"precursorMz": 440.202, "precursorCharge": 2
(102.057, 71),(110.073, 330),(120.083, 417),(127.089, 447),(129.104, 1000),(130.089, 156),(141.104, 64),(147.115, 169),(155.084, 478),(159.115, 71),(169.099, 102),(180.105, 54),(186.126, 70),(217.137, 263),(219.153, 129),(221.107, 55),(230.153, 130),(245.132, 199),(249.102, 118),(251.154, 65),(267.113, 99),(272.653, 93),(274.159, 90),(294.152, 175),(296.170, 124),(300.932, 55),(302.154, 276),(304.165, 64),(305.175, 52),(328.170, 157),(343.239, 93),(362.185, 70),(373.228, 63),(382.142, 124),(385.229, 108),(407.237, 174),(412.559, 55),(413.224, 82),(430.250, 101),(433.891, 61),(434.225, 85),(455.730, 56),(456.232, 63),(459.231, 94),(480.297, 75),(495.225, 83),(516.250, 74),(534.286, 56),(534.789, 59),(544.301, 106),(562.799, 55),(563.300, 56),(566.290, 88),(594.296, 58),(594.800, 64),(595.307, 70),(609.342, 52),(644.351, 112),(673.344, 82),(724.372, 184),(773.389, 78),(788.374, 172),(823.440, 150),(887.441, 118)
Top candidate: TDFPDER
Chance of being right: 85%
Could also be: -
Chemical formula: C37H54N10O15
Share of listed intensity explained: 6%
Bonds covered: 2 of 6
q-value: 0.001
From protein: Ribosome maturation factor RimM (rimM, A0AAW9K891)
Protein positions: 26-32
Protein's organism: Carnobacterium maltaromaticum
Precursor neutral mass: 878.389 Da
Order taken from the database: T1-F3, P4-D5, E6-R7
Identified fragments:
imm. F	120.083
y_2	304.165
y_4	516.250

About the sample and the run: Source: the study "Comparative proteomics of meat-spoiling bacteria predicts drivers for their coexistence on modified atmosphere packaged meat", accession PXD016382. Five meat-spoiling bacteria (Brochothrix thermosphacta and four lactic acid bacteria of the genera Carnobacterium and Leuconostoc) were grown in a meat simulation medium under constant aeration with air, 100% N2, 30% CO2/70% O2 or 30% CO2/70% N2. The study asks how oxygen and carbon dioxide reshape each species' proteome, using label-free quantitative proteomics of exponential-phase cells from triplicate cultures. The peptides result from digestion with trypsin. How were the spectra acquired? On Q Exactive HF-X, using HCD.